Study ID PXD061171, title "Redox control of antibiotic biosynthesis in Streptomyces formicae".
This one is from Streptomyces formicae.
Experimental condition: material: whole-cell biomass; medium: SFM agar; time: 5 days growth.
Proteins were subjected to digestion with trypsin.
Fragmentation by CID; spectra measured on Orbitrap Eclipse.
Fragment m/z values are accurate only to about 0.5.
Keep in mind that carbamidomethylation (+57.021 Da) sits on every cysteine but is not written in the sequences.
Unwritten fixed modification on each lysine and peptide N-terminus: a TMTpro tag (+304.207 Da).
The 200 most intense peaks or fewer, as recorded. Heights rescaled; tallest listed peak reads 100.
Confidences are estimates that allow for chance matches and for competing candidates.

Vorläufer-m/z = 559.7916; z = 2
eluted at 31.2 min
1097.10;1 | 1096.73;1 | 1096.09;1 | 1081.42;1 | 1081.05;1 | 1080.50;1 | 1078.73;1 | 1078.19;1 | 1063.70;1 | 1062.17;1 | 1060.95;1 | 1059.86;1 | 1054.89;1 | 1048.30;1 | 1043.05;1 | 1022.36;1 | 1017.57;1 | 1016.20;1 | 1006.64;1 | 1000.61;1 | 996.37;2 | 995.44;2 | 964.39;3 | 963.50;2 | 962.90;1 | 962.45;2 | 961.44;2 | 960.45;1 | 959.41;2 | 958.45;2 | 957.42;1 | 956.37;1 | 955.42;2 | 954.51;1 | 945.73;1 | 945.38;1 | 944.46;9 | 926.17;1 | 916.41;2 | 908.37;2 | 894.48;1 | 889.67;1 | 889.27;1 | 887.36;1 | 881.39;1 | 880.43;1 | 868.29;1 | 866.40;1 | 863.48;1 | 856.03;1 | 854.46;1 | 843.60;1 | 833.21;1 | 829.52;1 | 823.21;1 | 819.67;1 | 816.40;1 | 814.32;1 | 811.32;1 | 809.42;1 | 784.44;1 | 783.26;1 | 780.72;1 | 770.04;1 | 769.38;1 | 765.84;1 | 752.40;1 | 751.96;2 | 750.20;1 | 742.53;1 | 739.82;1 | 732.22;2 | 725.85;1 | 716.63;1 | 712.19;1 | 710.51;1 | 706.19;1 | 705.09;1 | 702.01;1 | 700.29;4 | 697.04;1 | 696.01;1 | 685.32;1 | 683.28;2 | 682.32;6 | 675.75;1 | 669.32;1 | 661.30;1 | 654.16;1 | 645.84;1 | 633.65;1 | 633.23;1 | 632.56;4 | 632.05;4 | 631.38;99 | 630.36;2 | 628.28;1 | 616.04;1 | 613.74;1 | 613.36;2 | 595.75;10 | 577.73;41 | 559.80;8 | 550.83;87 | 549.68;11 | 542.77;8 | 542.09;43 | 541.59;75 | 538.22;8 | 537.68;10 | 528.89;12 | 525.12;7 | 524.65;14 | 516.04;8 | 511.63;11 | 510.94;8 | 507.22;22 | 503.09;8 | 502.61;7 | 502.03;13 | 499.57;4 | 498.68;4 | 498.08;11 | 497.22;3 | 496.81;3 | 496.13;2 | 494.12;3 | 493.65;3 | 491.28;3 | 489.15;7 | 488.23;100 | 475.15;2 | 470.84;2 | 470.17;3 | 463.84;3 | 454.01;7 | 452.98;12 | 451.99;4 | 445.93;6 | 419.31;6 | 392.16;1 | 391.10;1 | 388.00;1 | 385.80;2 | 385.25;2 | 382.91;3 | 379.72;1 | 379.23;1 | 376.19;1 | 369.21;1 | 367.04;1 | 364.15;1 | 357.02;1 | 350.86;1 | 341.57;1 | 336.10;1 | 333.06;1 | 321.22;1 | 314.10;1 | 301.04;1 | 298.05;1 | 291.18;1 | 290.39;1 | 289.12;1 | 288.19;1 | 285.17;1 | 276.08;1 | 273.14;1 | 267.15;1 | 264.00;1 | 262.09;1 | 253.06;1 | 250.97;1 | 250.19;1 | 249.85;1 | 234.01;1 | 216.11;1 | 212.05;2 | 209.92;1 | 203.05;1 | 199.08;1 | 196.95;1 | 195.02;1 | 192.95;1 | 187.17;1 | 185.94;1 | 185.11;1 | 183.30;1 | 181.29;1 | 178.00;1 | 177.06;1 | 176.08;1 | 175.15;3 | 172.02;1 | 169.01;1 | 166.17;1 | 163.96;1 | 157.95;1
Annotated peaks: y1 at 175.15; y4 at 488.23; b1 at 419.31; b2 at 516.04; b3 at 631.38; b6 at 944.46; y4-H2O at 470.17; y6-H2O at 682.32; b2-H2O at 498.08; b3-H2O at 613.36; p-H2O++ at 550.83; y4 isotope at 489.15; y6-H2O isotope at 683.28; b6 isotope at 945.38
Best candidate: NPDPTDR (85%)
Monoisotopic mass: 1117.5688 Da
Mass error: -0.2 ppm
Bond coverage: 4 of 6
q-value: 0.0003
Precursor neutral mass: 1117.569 Da
Stretches of unproven order: P4-D6